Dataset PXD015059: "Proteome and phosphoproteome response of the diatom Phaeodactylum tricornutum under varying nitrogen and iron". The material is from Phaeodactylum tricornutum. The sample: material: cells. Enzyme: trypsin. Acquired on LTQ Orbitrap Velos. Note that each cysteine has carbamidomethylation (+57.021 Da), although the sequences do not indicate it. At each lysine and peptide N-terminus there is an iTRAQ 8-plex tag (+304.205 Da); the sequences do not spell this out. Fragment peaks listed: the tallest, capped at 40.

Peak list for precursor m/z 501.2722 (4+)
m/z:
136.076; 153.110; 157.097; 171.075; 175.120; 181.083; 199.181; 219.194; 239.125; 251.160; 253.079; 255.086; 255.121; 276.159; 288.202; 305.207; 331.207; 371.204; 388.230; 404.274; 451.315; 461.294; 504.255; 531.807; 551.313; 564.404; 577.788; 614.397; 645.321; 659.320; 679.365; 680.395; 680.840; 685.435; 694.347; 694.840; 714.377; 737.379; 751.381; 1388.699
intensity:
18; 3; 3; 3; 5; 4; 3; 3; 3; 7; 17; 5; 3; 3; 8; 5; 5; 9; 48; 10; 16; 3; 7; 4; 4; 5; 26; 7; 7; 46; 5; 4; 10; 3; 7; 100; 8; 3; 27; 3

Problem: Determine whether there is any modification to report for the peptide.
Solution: No, nothing to report.

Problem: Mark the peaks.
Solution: 136.076 = Imm-Y, 157.097 = int(GV), 175.120 = y1, 251.160 = y5^2+, 331.207 = y3, 371.204 = y4-NH3, 388.230 = y4, 504.255 = b6^2+, 577.788 = b7^2+, 614.397 = y6, 659.320 = b8^2+, 685.435 = y7, 694.840 = b9^2+, 751.381 = b10^2+

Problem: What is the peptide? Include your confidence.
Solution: NSTERDFYAILGVGR
Reliability: 99%

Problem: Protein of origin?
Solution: Molecular chaperone DnaJ (PTTT1_LOCUS7424, A0A8J9S3G5), residues 67 to 81.

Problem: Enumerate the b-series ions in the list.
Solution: b6, b7, b8, b9 and b10.

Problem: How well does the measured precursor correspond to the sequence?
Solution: The m/z should be 501.2719 in theory, so the error is +0.5 ppm.